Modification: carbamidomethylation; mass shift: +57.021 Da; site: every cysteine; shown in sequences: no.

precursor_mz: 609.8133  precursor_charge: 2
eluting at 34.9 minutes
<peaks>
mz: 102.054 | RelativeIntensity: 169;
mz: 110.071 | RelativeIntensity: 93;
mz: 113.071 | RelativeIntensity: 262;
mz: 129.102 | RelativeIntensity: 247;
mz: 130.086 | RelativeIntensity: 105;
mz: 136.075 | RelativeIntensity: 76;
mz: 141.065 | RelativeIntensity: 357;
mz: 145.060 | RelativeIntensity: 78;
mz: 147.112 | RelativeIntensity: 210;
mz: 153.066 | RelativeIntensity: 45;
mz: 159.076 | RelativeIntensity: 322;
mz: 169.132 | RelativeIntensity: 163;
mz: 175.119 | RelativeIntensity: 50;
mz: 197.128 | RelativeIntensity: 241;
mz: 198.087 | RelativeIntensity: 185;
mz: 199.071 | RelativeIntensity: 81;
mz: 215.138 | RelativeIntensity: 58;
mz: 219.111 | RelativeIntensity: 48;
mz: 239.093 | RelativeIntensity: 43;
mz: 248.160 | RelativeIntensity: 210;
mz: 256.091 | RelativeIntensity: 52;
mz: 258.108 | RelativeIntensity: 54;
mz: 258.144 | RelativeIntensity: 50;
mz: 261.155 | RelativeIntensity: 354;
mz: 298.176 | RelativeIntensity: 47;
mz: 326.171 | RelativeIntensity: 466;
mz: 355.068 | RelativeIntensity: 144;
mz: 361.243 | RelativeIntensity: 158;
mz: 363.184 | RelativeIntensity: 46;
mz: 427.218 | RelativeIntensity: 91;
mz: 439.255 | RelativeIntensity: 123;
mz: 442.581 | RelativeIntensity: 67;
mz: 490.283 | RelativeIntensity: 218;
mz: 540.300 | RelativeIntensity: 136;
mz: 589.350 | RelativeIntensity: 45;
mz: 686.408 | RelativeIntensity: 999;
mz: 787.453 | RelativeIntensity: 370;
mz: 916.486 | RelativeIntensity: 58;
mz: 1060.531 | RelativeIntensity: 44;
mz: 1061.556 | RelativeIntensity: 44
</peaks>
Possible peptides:
1. GTGSETPVELTK, 99%
Molecular formula: C51H87N13O21; Theoretical neutral mass: 1217.6139 Da; Backbone bonds with an ion: 9 of 11; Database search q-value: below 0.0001; Source protein: Fibronectin type-III domain-containing protein (HMPREF9195_00674, A0AA87NW58); Protein positions: 267-278; Observed mass: 1217.612 Da
Interpreted peaks:
<peaks>
mz: 102.054 | RelativeIntensity: 169 | id: imm. E;
mz: 110.071 | RelativeIntensity: 93 | id: unassigned;
mz: 113.071 | RelativeIntensity: 262 | id: unassigned;
mz: 129.102 | RelativeIntensity: 247 | id: y1-H2O;
mz: 130.086 | RelativeIntensity: 105 | id: y1-NH3;
mz: 136.075 | RelativeIntensity: 76 | id: unassigned;
mz: 141.065 | RelativeIntensity: 357 | id: b2-H2O;
mz: 145.060 | RelativeIntensity: 78 | id: internal-GS;
mz: 147.112 | RelativeIntensity: 210 | id: y1;
mz: 153.066 | RelativeIntensity: 45 | id: unassigned;
mz: 159.076 | RelativeIntensity: 322 | id: b2;
mz: 169.132 | RelativeIntensity: 163 | id: internal-PV-CO;
mz: 175.119 | RelativeIntensity: 50 | id: unassigned;
mz: 197.128 | RelativeIntensity: 241 | id: internal-PV;
mz: 198.087 | RelativeIntensity: 185 | id: b3-H2O;
mz: 199.071 | RelativeIntensity: 81 | id: unassigned;
mz: 215.138 | RelativeIntensity: 58 | id: internal-LT;
mz: 219.111 | RelativeIntensity: 48 | id: unassigned;
mz: 239.093 | RelativeIntensity: 43 | id: unassigned;
mz: 248.160 | RelativeIntensity: 210 | id: y2;
mz: 256.091 | RelativeIntensity: 52 | id: unassigned;
mz: 258.108 | RelativeIntensity: 54 | id: unassigned;
mz: 258.144 | RelativeIntensity: 50 | id: unassigned;
mz: 261.155 | RelativeIntensity: 354 | id: unassigned;
mz: 298.176 | RelativeIntensity: 47 | id: internal-TPV;
mz: 326.171 | RelativeIntensity: 466 | id: internal-PVE;
mz: 355.068 | RelativeIntensity: 144 | id: unassigned;
mz: 361.243 | RelativeIntensity: 158 | id: y3;
mz: 363.184 | RelativeIntensity: 46 | id: unassigned;
mz: 427.218 | RelativeIntensity: 91 | id: internal-ETPV;
mz: 439.255 | RelativeIntensity: 123 | id: internal-PVEL;
mz: 442.581 | RelativeIntensity: 67 | id: unassigned;
mz: 490.283 | RelativeIntensity: 218 | id: y4;
mz: 540.300 | RelativeIntensity: 136 | id: internal-PVELT;
mz: 589.350 | RelativeIntensity: 45 | id: y5;
mz: 686.408 | RelativeIntensity: 999 | id: y6;
mz: 787.453 | RelativeIntensity: 370 | id: y7;
mz: 916.486 | RelativeIntensity: 58 | id: y8;
mz: 1060.531 | RelativeIntensity: 44 | id: y10;
mz: 1061.556 | RelativeIntensity: 44 | id: unassigned
</peaks>

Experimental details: Recorded for this sample: material: cell pellet. Digestion enzyme: trypsin. The instrument was Q Exactive.